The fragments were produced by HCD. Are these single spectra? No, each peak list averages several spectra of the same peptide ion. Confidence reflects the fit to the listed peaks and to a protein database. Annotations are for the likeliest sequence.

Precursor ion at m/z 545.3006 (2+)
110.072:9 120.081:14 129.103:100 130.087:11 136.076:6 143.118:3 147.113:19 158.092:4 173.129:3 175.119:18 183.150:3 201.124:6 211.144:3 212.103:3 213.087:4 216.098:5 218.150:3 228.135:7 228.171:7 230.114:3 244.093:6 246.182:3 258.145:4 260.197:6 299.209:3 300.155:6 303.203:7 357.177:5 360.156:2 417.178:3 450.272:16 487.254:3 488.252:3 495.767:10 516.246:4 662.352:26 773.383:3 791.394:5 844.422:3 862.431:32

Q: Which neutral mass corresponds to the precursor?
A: In daltons, 1088.587, from (m/z − 1.00728) × 2.

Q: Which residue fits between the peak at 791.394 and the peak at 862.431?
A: With a residue mass of 71.037, alanine (A) matches the gap of 71.037.

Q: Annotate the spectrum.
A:
- y1 +K, 147.113
- y2 +V, 246.182
- y3 +G, 303.203
- y4 +F, 450.272
- y6 +PD, 662.352
- y7 +E, 791.394
- y8 +A, 862.431
- y9 2+ +K, 495.767
- b2 +VK, 228.171
- b3 +A, 299.209
- b8, 844.422
- y1-H2O, 129.103
- y1-NH3, 130.087
- y7-H2O, 773.383
- y9-NH3 2+, 487.254
- b2-NH3, 211.144
- int(PD), 213.087
- int(PDF), 360.156
- int(PDFG), 417.178
- int(PDFGV), 516.246
- immonium F, 120.081

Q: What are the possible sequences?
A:
  VKAEPDFGVK | 99%

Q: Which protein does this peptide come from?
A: Thiosulfate sulfurtransferase YnjE (ynjE, P78067), residues 276 to 285.